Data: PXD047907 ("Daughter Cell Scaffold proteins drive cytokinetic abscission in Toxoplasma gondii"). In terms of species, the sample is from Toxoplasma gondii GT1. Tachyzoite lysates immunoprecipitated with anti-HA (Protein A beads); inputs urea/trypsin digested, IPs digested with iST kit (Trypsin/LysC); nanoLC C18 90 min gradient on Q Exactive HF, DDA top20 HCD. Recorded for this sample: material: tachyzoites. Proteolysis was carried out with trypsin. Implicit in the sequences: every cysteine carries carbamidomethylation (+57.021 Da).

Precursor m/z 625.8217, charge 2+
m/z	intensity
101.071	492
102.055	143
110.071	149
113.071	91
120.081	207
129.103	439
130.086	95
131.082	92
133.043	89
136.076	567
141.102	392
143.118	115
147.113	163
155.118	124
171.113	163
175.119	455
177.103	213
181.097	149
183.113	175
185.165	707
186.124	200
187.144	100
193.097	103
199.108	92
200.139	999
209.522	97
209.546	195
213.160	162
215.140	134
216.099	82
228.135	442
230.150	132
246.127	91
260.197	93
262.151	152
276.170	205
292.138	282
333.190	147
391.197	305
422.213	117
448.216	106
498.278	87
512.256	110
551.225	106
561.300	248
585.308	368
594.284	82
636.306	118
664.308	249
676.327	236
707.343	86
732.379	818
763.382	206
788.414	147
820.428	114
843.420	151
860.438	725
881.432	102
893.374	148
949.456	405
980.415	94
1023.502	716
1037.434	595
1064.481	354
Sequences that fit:
  NLYQFSSHVR (99%)
Molecular formula: C56H83N17O16
Calculated monoisotopic mass: 1249.6204 Da
Explained intensity: 42%
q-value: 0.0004
From protein: Importin-beta N-terminal domain-containing protein (TGGT1_222380, A0A125YMQ8)
Residues: 1134-1143
Observed mass: 1249.629 Da
Fragment assignments: 175.119 = y1 | 498.278 = y4 | 585.308 = y5 | 732.379 = y6 | 860.438 = y7 | 1023.502 = y8 | 512.256 = y8^2 | 228.135 = b2 | 391.197 = b3 | 422.213 = y7-17^2 | 200.139 = a2 | 101.071 = imm Q | 110.071 = imm H | 120.081 = imm F | 136.076 = imm Y